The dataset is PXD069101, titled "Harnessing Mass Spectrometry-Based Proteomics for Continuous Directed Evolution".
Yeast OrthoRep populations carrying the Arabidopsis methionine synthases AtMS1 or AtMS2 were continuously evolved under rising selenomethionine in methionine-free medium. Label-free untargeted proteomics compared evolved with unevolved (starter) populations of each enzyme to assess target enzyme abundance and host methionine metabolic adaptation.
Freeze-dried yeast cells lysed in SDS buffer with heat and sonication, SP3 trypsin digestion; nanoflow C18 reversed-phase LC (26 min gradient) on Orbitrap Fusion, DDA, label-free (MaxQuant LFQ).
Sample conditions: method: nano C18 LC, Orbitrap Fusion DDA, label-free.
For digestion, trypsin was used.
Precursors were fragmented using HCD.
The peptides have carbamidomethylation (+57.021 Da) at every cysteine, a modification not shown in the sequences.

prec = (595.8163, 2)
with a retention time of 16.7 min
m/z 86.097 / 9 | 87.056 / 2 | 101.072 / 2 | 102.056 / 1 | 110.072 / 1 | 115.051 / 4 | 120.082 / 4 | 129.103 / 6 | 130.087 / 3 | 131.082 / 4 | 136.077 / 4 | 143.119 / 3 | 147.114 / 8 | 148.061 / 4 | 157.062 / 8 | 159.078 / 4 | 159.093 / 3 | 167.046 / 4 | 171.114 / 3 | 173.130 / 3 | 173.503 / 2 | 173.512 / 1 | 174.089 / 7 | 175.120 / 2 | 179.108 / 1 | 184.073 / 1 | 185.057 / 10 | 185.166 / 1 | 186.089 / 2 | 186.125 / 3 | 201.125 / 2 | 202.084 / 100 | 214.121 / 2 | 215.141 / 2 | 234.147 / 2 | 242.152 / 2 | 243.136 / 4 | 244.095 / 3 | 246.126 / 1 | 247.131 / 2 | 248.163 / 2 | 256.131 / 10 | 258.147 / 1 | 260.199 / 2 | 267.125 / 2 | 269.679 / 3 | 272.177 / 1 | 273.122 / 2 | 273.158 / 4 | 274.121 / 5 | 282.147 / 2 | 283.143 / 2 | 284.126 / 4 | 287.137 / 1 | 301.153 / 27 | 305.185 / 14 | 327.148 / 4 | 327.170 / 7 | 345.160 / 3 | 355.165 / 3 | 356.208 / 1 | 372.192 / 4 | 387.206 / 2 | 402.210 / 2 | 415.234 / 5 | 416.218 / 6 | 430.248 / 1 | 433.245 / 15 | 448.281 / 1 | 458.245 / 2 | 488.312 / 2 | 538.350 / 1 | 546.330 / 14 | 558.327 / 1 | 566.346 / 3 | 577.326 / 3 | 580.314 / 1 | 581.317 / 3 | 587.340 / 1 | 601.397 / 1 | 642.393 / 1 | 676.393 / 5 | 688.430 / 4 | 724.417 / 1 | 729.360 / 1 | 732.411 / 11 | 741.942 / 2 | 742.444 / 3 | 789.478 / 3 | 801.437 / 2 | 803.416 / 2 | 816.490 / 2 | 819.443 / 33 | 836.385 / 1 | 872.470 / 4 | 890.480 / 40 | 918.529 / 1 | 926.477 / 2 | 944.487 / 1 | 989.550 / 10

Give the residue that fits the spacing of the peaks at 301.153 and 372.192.
The gap equals 71.039 and corresponds to alanine (A), which has a residue mass of 71.037.

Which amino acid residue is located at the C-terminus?
Lysine, written K.

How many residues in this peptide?
11 residues in total.

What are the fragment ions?
147.114 y1 +K | 248.163 y2 +T | 305.185 y3 +G | 433.245 y4 +Q | 546.330 y5 +I | 732.411 y6 +W | 819.443 y7 +S | 890.480 y8 +A | 989.550 y9 +V | 202.084 b2 +SN | 301.153 b3 +V | 372.192 b4 +A | 129.103 y1-H2O | 130.087 y1-NH3 | 415.234 y4-H2O | 416.218 y4-NH3 | 801.437 y7-H2O | 872.470 y8-H2O | 184.073 b2-H2O | 185.057 b2-NH3 | 283.143 b3-H2O | 284.126 b3-NH3 | 355.165 b4-NH3 | 174.089 a2 | 273.158 a3 | 131.082 internal AS-CO | 143.119 internal VA-CO | 159.078 internal AS | 171.114 internal VA | 186.089 internal QG | 186.125 internal NV-CO | 214.121 internal NV | 242.152 internal IQ | 246.126 internal SW-CO | 258.147 internal VAS | 274.121 internal SW | 287.137 internal QGT | 327.148 internal ASW-H2O | 345.160 internal ASW | 387.206 internal SWI | 458.245 internal ASWI | 86.097 Imm-L/I | 87.056 Imm-N | 101.072 Imm-Q | 159.093 Imm-W

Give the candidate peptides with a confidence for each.
SNVASWIQGTK
Confidence: high

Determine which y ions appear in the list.
y1, y2, y3, y4, y5, y6, y7, y8 and y9.

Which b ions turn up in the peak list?
b2, b3 and b4.